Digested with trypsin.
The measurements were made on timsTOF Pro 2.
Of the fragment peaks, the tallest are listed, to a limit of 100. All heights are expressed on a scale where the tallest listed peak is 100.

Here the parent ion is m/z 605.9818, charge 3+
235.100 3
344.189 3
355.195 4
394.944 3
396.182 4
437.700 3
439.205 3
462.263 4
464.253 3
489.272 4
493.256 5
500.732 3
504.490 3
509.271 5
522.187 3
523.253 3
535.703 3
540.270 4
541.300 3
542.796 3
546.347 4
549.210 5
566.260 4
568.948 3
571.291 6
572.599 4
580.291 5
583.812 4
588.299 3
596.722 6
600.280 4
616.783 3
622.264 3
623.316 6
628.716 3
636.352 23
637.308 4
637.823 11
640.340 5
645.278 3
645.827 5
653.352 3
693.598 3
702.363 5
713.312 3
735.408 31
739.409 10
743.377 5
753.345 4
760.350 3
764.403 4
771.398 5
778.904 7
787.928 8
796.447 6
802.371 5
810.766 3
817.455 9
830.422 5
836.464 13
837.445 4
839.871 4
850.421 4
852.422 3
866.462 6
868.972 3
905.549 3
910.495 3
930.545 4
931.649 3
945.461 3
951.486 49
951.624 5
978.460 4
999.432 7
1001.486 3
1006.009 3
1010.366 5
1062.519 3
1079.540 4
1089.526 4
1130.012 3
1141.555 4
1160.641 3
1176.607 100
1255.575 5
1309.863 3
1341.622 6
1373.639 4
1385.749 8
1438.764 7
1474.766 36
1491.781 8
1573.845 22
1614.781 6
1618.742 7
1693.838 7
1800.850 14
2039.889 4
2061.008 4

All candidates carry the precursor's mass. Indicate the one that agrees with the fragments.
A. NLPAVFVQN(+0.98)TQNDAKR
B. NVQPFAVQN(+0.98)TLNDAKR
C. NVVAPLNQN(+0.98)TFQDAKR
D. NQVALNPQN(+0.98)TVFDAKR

D, i.e. NQVALNPQN(+0.98)TVFDAKR. Number of matched b and y ions: 2 for A, 3 for B, 4 for C and 13 for D.

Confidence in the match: near certain
Interpreted peaks: 1176.607 is y(10); 951.486 is y(8); 1474.766 is y(13); 735.408 is y(6); 636.352 is y(5); 1573.845 is y(14); 836.464 is y(7); 778.904 is y(14)-NH3++; 623.316 is b(6)-NH3; 645.827 is y(11)++; 702.363 is y(12)++; 580.291 is y(10)-NH3++; 509.271 is b(5)-NH3; 640.340 is b(6); 489.272 is y(4); 637.308 is y(11)-NH3++; 540.270 is y(9)++; 1079.540 is y(9); 396.182 is b(4)-NH3; 1062.519 is y(9)-NH3